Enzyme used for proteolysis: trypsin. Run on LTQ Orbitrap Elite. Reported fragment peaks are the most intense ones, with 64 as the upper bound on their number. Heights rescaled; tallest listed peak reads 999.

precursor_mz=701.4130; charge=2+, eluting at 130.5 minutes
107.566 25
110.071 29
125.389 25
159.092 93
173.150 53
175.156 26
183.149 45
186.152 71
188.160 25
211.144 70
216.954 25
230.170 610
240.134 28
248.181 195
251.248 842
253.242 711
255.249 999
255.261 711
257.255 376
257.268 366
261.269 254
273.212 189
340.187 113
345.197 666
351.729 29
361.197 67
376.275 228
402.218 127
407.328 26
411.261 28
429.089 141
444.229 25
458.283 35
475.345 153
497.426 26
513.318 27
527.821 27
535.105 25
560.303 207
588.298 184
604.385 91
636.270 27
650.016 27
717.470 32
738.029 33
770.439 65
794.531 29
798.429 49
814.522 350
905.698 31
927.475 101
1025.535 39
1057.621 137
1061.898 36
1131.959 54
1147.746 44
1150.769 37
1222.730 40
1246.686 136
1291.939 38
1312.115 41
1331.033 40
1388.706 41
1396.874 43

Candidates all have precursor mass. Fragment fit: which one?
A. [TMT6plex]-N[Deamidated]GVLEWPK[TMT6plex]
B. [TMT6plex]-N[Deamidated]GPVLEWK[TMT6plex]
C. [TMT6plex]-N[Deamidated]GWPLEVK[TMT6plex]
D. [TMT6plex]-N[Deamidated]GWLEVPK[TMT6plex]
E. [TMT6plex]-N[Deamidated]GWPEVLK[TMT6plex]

Answer: C
Totals of matched b and y ions: 4 for A, 4 for B, 11 for C, 6 for D and 7 for E.

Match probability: 99%
Annotation: 376.275 = y1 +K[TMT6plex]; 475.345 = y2 +V; 604.385 = y3 +E; 717.470 = y4 +L; 814.522 = y5 +P; 1057.621 = y7 +GW; 345.197 = b1 +[TMT6plex]-N[Deamidated]; 402.218 = b2 +G; 588.298 = b3 +W; 798.429 = b5 +PL; 927.475 = b6 +E; 560.303 = a3; 770.439 = a5; 340.187 = int(PLE); 159.092 = Imm-W; 230.170 = intact tag